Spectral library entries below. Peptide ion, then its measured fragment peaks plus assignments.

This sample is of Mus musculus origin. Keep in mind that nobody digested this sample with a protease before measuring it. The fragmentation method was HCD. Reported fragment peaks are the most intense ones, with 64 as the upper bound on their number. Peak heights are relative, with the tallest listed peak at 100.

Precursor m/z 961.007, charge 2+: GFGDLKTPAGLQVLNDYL
    101.072 11 [imm. Q]
    120.081 33 [imm. F]
    129.102 62
    136.076 100 [imm. Y]
    171.113 9 [internal GL]
    177.102 52 [a2]
    185.165 15 [internal VL-CO]
    200.140 14 [internal QV-CO]
    205.097 36 [b2]
    213.160 20 [internal VL]
    226.119 13 [internal PAG]
    228.134 41 [internal QV]
    230.077 49 [internal ND]
    242.150 13 [internal LQ]
    242.186 16 [internal LK]
    251.103 38 [internal DY-CO]
    262.119 11 [b3]
    279.098 29 [internal DY]
    295.165 67 [y2]
    299.172 15 [internal GLQ]
    311.208 11
    320.124 11 [internal FGD]
    326.135 10
    339.203 13 [internal PAGL]
    341.219 10 [internal LQV]
    343.161 80 [internal LND]
    377.146 29 [b4]
    393.141 70 [internal NDY]
    398.240 12 [internal KTPA]
    442.230 24 [internal VLND]
    461.203 22
    462.235 26 [a5]
    462.267 11
    467.262 23 [internal PAGLQ]
    478.230 21
    489.198 10
    490.230 42 [b5]
    506.225 23 [y4-H2O]
    515.291 10
    524.236 9 [y4]
    529.288 17 [b11 2+]
    537.801 13
    553.262 10
    566.330 20 [internal PAGLQV]
    584.312 17 [b12-H2O 2+]
    593.317 53 [b12 2+]
    618.325 16 [b6]
    633.846 10 [b13-H2O 2+]
    637.320 12 [y5]
    642.851 26 [b13 2+]
    683.350 11
    696.404 10
    701.362 9 [b7-H2O]
    719.373 56 [b7]
    813.929 9 [b16 2+]
    887.463 16 [b9]
    908.485 11
    944.484 13 [b10]
    981.537 9
    1057.570 26 [b11]
    1185.627 26 [b12]
    1202.643 9 [y11]
    1284.697 19 [b13]
    1397.781 10 [b14]
Estimated probability: 99%

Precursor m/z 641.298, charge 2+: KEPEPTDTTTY
    110.072 10
    116.071 8
    120.081 8
    122.028 8
    126.055 6
    129.103 57
    130.050 13
    136.062 37
    136.076 41 [imm. Y]
    141.103 8
    145.061 16
    156.077 12
    159.113 6
    162.022 9
    165.055 22
    169.098 6
    177.033 8
    179.049 31
    182.082 55 [y1]
    184.074 15
    184.170 14
    185.093 11
    199.072 12
    199.108 8
    203.103 100
    211.145 7
    213.124 7
    216.098 16
    217.082 6
    226.083 9
    226.119 7
    226.155 15
    227.103 14
    231.044 6
    233.060 10
    235.119 7
    240.135 29 [b2-H2O]
    244.093 14
    251.070 9
    258.134 18
    258.145 10 [b2]
    265.119 6 [y2-H2O]
    269.129 13
    283.129 40 [y2]
    302.197 6
    308.092 32
    314.135 8 [internal PTD]
    348.071 10
    364.177 6
    400.256 13
    467.349 8
    477.145 17
    482.225 10
    484.241 16 [b4]
    529.245 18
    541.313 6
    541.755 7 [b10-H2O 2+]
    623.332 9
    797.369 8 [b7]
    900.350 7
    981.455 10 [b9-H2O]
    999.465 8 [b9]
    1063.414 7
    1100.513 7 [b10]
Estimated probability: 99%

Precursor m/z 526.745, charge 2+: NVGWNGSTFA
    103.055 3
    120.081 100 [imm. F]
    123.117 2
    127.087 2
    129.103 3
    130.050 7
    132.102 3
    136.062 3
    136.076 2
    141.066 6
    141.103 4
    145.061 3 [internal GS]
    159.077 9
    159.092 6 [imm. W]
    162.022 5
    169.098 6
    177.033 4
    179.049 11
    184.074 13
    184.134 2
    184.170 8
    186.124 37 [a2]
    187.072 12
    196.170 3
    199.181 4
    210.641 2
    211.021 2
    214.119 19 [b2]
    215.139 2
    219.139 2
    221.129 8 [internal TF-CO]
    227.176 2
    231.044 4
    233.059 4
    233.150 2
    234.178 6
    237.124 21 [y2]
    239.176 2
    243.171 2
    244.109 4 [internal GW]
    249.124 4 [internal TF]
    257.186 4
    271.141 4 [b3]
    284.161 2
    299.208 2
    300.156 5
    302.197 2
    308.092 7
    358.152 3 [internal GWN]
    415.173 4 [internal GWNG]
    426.213 2
    426.249 7
    429.226 2 [a4]
    457.220 3 [b4]
    508.328 2
    512.185 6
    550.206 2
    571.264 2 [b5]
    611.258 4 [b6-NH3]
    641.228 2
    763.316 2
    780.344 3
    781.325 3
    798.354 2 [b8-H2O]
Estimated probability: 98%